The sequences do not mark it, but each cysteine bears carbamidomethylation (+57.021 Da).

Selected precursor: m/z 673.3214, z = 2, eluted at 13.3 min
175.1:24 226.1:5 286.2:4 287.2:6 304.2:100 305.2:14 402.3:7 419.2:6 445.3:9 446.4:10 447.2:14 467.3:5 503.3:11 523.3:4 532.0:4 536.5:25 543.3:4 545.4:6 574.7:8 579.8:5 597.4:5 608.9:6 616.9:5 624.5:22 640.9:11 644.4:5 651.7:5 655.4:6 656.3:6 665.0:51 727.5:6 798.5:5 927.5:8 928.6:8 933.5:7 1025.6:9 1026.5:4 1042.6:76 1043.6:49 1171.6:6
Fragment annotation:
  175.1 y1 +R
  304.2 y2 +E
  419.2 y3 +D
  543.3 b4
  727.5 b6 +AI
  798.5 b7 +A
  927.5 b8 +E
  1042.6 b9 +D
  287.2 y2-NH3
  597.4 b5-NH3
  1025.6 b9-NH3
  1026.5 b9-NH3 iso1
  1043.6 b9 iso1
Call: REQEAIAEDER (very strong, 99%)
Formula: C53H88N18O23 | Monoisotopic mass: 1344.6270 Da | Error: +0.9 ppm | Intensity explained: 53% | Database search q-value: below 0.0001 | Protein's organism: Toxoplasma gondii | Neutral mass: 1344.628 Da

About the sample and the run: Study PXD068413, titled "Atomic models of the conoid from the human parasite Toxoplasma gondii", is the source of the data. The sample is from Toxoplasma gondii. Isolated conoid preparation run on 12% Bis-Tris SDS-PAGE, lanes cut into three sections and pooled, in-gel trypsin digestion; 2 h gradient on C18 CSH nanocolumn, Orbitrap Eclipse OT-IT-HCD. Protease: trypsin. For these measurements the instrument was Orbitrap Eclipse. Fragment tolerance: 0.5 m/z.